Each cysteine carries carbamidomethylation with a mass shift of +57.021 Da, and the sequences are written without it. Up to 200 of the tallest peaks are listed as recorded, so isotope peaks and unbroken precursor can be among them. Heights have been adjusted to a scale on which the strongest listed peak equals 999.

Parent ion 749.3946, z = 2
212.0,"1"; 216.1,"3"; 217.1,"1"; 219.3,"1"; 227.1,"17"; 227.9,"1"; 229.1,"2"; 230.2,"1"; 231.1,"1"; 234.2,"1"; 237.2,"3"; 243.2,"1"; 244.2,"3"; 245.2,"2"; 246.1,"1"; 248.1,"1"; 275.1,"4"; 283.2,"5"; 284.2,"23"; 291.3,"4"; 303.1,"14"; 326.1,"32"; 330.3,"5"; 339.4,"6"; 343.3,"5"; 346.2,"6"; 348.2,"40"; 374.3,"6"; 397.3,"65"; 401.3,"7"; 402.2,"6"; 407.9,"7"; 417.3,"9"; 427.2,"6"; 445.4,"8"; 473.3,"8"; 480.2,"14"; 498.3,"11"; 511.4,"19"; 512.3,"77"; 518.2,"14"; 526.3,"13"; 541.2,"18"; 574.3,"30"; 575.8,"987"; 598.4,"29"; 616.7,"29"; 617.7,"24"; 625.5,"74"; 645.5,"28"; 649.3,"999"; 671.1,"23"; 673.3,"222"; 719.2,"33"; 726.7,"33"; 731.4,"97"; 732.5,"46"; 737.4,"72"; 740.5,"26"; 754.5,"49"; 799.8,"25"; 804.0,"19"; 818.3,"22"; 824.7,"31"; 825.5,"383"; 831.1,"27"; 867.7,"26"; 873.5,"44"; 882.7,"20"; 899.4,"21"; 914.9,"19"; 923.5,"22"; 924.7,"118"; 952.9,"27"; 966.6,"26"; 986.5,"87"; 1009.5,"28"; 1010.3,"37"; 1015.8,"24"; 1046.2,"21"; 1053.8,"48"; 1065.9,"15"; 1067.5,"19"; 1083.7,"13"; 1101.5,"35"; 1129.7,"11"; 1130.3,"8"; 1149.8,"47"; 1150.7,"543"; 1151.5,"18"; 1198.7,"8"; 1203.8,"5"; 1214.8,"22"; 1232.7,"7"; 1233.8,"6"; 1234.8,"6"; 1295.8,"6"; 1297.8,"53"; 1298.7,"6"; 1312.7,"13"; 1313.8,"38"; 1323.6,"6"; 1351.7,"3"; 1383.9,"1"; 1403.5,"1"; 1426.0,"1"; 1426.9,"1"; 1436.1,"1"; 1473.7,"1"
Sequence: AEFPEVAELDLVR(+10) (99%)
Formula: C61[13C]6H106N12[15N]4O22
Bond coverage: 11 of 12
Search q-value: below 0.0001
Protein match: Probable glycine dehydrogenase (decarboxylating) subunit 2 (gcvPB, A6QH79)
Species: Staphylococcus aureus
Order not shown by the fragments: A1-E2
Identified fragments:
284.2	y2
397.3	y3
512.3	y4
625.5	y5
754.5	y6
825.5	y7
924.7	y8
1053.8	y9
1150.7	y10
575.8	y10++
1297.8	y11
649.3	y11++
348.2	b3
574.3	b5
673.3	b6
873.5	b8
986.5	b9
1101.5	b10
1214.8	b11
1313.8	b12
737.4	y6-NH3
645.5	a6
740.5	prec-H2O++
1151.5	y10 isotope
1298.7	y11 isotope

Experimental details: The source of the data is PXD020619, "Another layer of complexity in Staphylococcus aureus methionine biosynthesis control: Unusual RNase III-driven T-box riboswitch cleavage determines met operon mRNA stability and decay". Sample from Staphylococcus aureus subsp. aureus str. Newman. Experimental condition: strain: Newman; material: cells; medium: chemically defined medium without methionine; treatment: methionine addition after methionine deprivation; dose: 10 mM methionine. The peptides result from digestion with trypsin. MS2 resolution: low (0.5 m/z tolerance).